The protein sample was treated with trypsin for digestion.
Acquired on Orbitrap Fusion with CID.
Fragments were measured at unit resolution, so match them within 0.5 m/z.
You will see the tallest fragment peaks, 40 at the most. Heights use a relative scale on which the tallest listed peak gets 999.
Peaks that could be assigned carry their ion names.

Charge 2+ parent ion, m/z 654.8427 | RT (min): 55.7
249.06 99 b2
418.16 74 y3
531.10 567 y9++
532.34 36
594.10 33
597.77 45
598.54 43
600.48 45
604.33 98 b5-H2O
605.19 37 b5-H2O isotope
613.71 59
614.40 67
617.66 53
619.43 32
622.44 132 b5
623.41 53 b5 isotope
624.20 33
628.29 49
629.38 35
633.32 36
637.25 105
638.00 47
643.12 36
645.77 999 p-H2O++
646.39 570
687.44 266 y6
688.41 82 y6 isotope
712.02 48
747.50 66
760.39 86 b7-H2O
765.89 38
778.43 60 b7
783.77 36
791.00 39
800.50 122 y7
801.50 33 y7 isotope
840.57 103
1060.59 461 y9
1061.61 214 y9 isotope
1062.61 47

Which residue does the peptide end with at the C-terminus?
That is arginine (R).

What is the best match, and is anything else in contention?
M(+15.99)TPYLGVLQDR (very strong, 99%)